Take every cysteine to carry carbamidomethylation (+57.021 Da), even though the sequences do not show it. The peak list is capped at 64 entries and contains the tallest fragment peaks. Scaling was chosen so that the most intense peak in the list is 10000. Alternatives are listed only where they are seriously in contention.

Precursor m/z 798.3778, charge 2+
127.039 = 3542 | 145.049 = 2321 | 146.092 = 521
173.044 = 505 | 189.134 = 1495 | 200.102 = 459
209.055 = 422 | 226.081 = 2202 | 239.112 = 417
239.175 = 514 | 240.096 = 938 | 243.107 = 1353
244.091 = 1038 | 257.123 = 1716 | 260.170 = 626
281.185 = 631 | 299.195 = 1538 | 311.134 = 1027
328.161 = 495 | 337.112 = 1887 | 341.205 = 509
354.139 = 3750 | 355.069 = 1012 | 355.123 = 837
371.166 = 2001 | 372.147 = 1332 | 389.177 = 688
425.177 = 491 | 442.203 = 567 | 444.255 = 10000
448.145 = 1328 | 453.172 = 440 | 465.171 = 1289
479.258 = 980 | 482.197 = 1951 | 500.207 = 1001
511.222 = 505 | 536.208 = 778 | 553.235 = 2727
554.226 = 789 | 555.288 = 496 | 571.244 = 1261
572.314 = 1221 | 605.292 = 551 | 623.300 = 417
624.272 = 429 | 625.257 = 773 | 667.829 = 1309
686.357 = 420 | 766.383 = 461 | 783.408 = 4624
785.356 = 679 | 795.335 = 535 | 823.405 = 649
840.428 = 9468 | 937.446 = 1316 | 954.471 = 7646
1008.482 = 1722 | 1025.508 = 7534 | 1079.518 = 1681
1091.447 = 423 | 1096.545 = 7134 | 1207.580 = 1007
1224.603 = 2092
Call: ENQQAANGPNQPSAR(me)
Estimated confidence: fairly confident, 90%
Modified residues: methylation on R15
Theoretical neutral mass: 1594.7448 Da
Matched intensity: 77%
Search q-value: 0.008
Measured neutral mass: 1594.741 Da
Order not shown by the fragments: E1-N2, P12-S13
What each peak is: 189.134 y1+ | 260.170 y2+ | 444.255 y4+ | 572.314 y5+ | 686.357 y6+ | 783.408 y7+ | 840.428 y8+ | 954.471 y9+ | 1025.508 y10+ | 1096.545 y11+ | 1224.603 y12+ | 244.091 b2+ | 372.147 b3+ | 500.207 b4+ | 571.244 b5+ | 555.288 y5-NH3+ | 766.383 y7-NH3+ | 823.405 y8-NH3+ | 937.446 y9-NH3+ | 1008.482 y10-NH3+ | 1079.518 y11-NH3+ | 1207.580 y12-NH3+ | 667.829 y13-H2O++ | 226.081 b2-H2O+ | 354.139 b3-H2O+ | 355.123 b3-NH3+ | 482.197 b4-H2O+ | 553.235 b5-H2O+ | 624.272 b6-H2O+ | 625.257 b6-NH3+ | 795.335 b8-H2O+ | 200.102 int QA | 243.107 int NQ | 257.123 int QQ | 328.161 int QQA | 371.166 int NQQ | 442.203 int NQQA

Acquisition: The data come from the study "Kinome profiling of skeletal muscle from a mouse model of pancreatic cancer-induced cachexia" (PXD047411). The origin of the sample is Mus musculus. Sample conditions: strain: C57BL/6J; material: quadriceps muscle; extract: multiplexed kinase inhibitor bead enrichment. Proteins were proteolysed with trypsin. Acquisition: HCD on Q Exactive HF.